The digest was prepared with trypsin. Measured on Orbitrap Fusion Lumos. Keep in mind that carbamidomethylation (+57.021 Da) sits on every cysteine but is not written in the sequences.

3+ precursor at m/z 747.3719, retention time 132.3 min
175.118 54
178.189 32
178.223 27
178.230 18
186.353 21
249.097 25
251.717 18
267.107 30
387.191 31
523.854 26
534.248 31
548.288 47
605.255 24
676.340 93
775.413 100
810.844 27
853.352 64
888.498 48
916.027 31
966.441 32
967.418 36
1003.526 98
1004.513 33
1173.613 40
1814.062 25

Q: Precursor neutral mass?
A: First m/z − 1.00728, then × 3: 2239.094 Da.

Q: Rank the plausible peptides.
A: EHPVTECITGLDLVQEMIR
How sure: very high
Alternatives: -

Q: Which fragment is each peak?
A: y1 = 175.118, y4 = 548.288, y5 = 676.340, y6 = 775.413, y7 = 888.498, y8 = 1003.526, y10 = 1173.613, b2 = 267.107, b7 = 853.352, b8 = 966.441, b9²⁺ = 534.248, b2-H2O = 249.097

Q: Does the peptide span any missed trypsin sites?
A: Zero missed sites.

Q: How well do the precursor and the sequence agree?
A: That is an error of -1.7 ppm, since the calculated m/z is 747.3732.

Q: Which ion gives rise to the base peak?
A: m/z 775.413, ion y6, the last 6 residues (VQEMIR), charge 1+.

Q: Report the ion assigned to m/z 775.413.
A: The peak at m/z 775.413 belongs to y6, i.e. the last 6 residues (VQEMIR), charge 1+.